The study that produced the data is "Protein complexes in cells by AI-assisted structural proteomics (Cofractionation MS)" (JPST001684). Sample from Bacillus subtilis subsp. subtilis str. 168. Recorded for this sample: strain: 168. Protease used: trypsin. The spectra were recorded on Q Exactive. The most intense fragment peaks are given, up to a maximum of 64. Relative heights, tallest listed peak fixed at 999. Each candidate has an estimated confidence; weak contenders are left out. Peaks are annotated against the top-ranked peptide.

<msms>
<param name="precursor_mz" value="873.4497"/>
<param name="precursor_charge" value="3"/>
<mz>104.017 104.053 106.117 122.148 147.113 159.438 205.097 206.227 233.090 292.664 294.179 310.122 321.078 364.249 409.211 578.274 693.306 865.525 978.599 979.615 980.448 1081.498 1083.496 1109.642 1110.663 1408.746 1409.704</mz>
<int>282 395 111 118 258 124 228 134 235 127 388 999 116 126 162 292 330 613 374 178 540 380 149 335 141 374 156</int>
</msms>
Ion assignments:
y1+ +K 147.113
y5+ 578.274
y6+ +D 693.306
y9+ +SSL 980.448
y10+ +T 1081.498
b8+ 865.525
b9+ +L 978.599
b10+ +M 1109.642
Imm-M 104.053
Putative peptide: ALLRNPSILMLDEATSSLDSQSEK (strong)
PTMs: none; Chemical formula: C110H188N30O41S; Monoisotopic mass: 2617.3269 Da; Mass error: +0.1 ppm; Intensity explained: 46%; Organism: Bacillus subtilis; Order not fixed by the main ion series: A1-I8, L11-A14, S16-L18, S20-E23